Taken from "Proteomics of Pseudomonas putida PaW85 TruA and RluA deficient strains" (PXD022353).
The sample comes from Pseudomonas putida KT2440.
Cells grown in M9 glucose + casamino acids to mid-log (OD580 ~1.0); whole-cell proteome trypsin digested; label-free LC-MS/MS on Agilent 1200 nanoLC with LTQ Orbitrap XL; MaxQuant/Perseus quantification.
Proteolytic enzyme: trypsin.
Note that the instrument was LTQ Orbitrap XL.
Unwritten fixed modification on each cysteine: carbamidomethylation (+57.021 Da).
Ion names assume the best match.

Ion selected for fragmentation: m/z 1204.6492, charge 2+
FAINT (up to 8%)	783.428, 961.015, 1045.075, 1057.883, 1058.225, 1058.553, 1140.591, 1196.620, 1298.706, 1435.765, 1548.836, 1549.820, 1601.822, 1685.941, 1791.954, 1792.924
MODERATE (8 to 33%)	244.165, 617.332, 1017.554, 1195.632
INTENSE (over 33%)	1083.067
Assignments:
ion	m/z
y2	244.17
y5	617.33
y13++	783.43
b12	1298.71
b13	1435.77
b14	1548.84
b16	1791.95
b17++	961.02
b18++	1017.55
b19++	1083.07
precursor-H2O++	1195.63
Candidates:
* AIESITLDREVAHLKDELMPK (very likely)
Mods: none | Formula: C105H178N28O34S | Protein match: Argininosuccinate synthase (argG, P59604) | Position in protein: 290-310 | Residues whose order the peaks leave open: A1-D8, R9-A12, K15-D16, P20-K21